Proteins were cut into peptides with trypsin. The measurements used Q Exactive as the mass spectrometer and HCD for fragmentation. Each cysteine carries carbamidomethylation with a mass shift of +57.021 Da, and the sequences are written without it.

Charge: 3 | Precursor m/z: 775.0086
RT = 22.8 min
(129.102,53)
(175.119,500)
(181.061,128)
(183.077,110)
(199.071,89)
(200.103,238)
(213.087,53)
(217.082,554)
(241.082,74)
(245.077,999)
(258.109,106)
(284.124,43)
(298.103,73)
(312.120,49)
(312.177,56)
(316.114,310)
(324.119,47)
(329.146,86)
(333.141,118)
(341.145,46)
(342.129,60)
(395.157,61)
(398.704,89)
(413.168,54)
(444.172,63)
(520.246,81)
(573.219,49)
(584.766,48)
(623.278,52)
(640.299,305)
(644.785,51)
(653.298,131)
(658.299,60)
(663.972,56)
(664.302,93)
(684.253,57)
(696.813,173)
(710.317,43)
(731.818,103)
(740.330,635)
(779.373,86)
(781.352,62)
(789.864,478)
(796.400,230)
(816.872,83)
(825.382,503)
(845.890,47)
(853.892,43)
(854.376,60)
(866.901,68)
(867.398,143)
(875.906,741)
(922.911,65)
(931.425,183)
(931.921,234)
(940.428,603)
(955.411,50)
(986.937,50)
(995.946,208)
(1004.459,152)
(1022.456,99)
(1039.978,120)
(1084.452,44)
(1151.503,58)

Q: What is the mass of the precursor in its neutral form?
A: The value is 2322.004 Da, the product of (m/z − 1.00728) and 3.

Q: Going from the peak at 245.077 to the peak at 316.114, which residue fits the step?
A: The step is 71.037; alanine (A) has residue mass 71.037 and matches it.

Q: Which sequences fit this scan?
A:
1. DEAQETAVSSHEQDRPACHR | 99%

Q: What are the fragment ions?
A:
| m/z | ion |
|---|---|
| 175.119 | y1 |
| 200.103 | AQ internal |
| 217.082 | a2 |
| 245.077 | b2 |
| 258.109 | QE internal |
| 298.103 | b3-H2O |
| 312.177 | y2 |
| 316.114 | b3 |
| 329.146 | EAQ internal |
| 398.704 | y6++ |
| 444.172 | b4 |
| 520.246 | y8++ |
| 573.219 | b5 |
| 584.766 | y9++ |
| 623.278 | y5-NH3 |
| 640.299 | y5 |
| 644.785 | y10-NH3++ |
| 653.298 | y10++ |
| 696.813 | y11++ |
| 731.818 | y12-NH3++ |
| 740.330 | y12++ |
| 779.373 | y6-NH3 |
| 781.352 | y13-NH3++ |
| 789.864 | y13++ |
| 796.400 | y6 |
| 816.872 | y14-NH3++ |
| 825.382 | y14++ |
| 866.901 | y15-H2O++ |
| 867.398 | y15-NH3++ |
| 875.906 | y15++ |
| 931.425 | y16-H2O++ |
| 931.921 | y16-NH3++ |
| 940.428 | y16++ |
| 995.946 | y17-NH3++ |
| 1004.459 | y17++ |
| 1022.456 | y8-NH3 |
| 1039.978 | y18++ |
| 1151.503 | y9-NH3 |

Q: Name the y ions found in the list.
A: y1, y2, y5, y6, y8, y9, y10, y11, y12, y13, y14, y15, y16, y17 and y18.

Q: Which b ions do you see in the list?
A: b2, b3, b4 and b5.